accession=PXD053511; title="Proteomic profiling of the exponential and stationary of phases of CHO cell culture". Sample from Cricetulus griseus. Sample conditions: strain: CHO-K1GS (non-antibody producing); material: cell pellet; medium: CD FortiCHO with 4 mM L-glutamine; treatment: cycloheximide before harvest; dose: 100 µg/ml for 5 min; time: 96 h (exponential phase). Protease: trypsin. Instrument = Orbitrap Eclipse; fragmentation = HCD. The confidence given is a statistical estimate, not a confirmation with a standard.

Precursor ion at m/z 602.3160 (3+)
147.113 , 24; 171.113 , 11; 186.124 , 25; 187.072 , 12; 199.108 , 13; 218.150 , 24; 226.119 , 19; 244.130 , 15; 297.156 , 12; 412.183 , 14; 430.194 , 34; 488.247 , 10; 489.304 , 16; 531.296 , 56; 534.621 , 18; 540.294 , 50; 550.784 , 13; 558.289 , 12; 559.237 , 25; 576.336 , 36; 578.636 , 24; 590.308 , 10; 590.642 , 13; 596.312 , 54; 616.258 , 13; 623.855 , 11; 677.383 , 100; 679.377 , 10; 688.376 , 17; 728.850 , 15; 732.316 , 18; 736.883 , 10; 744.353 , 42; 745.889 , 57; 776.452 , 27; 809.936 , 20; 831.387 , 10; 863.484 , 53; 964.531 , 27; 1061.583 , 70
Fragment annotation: 147.11 (y1); 218.15 (y2); 489.30 (y5); 576.34 (y6); 677.38 (y7); 776.45 (y8); 863.48 (y9); 964.53 (y10); 1061.58 (y11); 531.30 (y11^2); 623.86 (y13^2); 688.38 (y14^2); 745.89 (y15^2); 809.94 (y16^2); 540.29 (y16^3); 578.64 (y17^3); 187.07 (b2); 430.19 (b4); 559.24 (b5); 616.26 (b6); 744.35 (b7); 679.38 (y14-H2O^2); 736.88 (y15-H2O^2); 297.16 (b3-H2O); 412.18 (b4-H2O); 728.85 (b15-H2O^2); 596.31 (p-H2O^3); 171.11 (int PT-CO); 186.12 (int GK); 199.11 (int PT); 244.13 (int DK)
Matches:
1. ADKDEGKPTSVTSGTLAK (99%)
Chemical formula: C75H129N21O30; Calculated mass: 1803.9214 Da; Precursor mass error: +2.6 ppm; Share of listed intensity explained: 88%; Bonds covered: 15 of 17; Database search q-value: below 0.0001; Measured neutral mass: 1803.926 Da